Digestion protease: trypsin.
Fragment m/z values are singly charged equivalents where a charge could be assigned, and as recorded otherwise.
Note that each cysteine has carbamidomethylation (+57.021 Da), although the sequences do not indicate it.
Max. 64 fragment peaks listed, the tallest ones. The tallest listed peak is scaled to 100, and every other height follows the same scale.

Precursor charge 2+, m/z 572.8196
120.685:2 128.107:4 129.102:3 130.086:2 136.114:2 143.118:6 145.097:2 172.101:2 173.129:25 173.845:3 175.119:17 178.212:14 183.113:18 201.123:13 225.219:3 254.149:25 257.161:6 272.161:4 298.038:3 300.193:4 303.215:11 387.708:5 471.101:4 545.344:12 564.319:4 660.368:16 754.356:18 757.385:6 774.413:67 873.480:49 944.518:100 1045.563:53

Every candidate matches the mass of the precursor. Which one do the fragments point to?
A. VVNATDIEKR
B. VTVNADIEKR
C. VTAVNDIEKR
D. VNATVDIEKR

C fits best. b and y ions that find a matching peak: 5 for A, 8 for B, 11 for C and 5 for D.

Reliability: 0.99
Peak labels: 173.129 a2; 175.119 y1; 183.113 b2-H2O; 201.123 b2; 254.149 b3-H2O; 272.161 b3; 303.215 y2; 387.708 y6++; 545.344 y4; 660.368 y5; 757.385 y6-NH3; 774.413 y6; 873.480 y7; 944.518 y8; 1045.563 y9